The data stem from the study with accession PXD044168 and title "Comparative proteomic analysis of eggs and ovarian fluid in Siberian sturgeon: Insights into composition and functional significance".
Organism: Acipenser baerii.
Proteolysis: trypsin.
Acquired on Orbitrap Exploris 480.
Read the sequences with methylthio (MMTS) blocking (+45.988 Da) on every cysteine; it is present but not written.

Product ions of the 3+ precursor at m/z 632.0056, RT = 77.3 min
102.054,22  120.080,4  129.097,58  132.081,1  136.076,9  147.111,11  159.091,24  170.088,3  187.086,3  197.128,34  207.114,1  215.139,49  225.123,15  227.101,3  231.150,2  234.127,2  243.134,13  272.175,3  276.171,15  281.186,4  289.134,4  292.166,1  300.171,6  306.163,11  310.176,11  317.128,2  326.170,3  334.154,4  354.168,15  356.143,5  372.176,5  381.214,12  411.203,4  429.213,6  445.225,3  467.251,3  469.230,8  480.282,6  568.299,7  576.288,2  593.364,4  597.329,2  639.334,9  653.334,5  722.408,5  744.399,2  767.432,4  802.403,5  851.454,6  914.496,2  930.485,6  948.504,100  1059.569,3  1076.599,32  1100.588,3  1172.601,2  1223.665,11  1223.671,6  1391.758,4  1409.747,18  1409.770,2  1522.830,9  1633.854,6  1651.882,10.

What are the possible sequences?
#1 EIELWFKPEELVAYK 99%

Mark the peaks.
147.111 (y1) | 310.176 (y2) | 381.214 (y3) | 480.282 (y4) | 593.364 (y5) | 722.408 (y6) | 851.454 (y7) | 948.504 (y8) | 1076.599 (y9) | 1223.665 (y10) | 1409.747 (y11) | 1522.830 (y12) | 1651.882 (y13) | 243.134 (b2) | 372.176 (b3) | 1172.601 (b9) | 292.166 (y2-H2O) | 930.485 (y8-H2O) | 1059.569 (y9-NH3) | 1633.854 (y13-H2O) | 225.123 (b2-H2O) | 354.168 (b3-H2O) | 467.251 (b4-H2O) | 653.334 (b5-H2O) | 102.054 (a1) | 215.139 (a2) | 227.101 (int(PE)) | 272.175 (int(LW-CO)) | 276.171 (int(FK)) | 300.171 (int(LW)) | 334.154 (int(WF)) | 356.143 (int(PEE)) | 411.203 (int(ELW-H2O)) | 429.213 (int(ELW)) | 469.230 (int(PEEL)) | 568.299 (int(PEELV)) | 639.334 (int(PEELVA)) | 120.080 (immonium F) | 136.076 (immonium Y) | 159.091 (immonium W)